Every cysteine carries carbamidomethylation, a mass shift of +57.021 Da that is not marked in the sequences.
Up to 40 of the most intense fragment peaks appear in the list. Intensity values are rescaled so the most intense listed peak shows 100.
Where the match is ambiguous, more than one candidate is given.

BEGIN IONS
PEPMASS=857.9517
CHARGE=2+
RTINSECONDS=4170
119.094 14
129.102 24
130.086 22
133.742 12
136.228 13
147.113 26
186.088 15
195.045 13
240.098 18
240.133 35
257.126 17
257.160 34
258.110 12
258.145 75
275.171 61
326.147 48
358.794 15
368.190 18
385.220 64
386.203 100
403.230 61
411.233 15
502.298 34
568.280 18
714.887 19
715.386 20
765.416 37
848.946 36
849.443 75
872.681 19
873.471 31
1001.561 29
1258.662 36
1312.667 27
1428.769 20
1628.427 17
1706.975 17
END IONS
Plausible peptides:
  ANTGIEQKEELVQQK	99%
Modified residues: none | Calculated mass: 1713.8897 Da | Matched intensity: 82% | Bond coverage: 9 of 14 | Observed mass: 1713.889 Da | Order taken from the database: A1-N2, G4-I5, E6-Q7, E9-L11
Assigned peaks:
129.102,y1-18
130.086,y1-17
147.113,y1
186.088,b2
240.098,int(EQ-18)
257.126,int(QQ)
257.160,y2-18
258.110,int(EQ)
258.145,y2-17
275.171,y2
326.147,b4-18
385.220,y3-18
386.203,y3-17
403.230,y3
502.298,y4
714.887,y12^2
715.386,y12^2 13C
765.416,y13^2
848.946,precursor-18^2
849.443,precursor-17^2
873.471,y7
1001.561,y8
1258.662,y10
1312.667,b12
1428.769,y12

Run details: Material from Trichoplax sp. H2 was analysed. Recorded for this sample: material: whole animals. The proteins underwent trypsin digestion. Fragmentation by HCD; spectra measured on Q Exactive.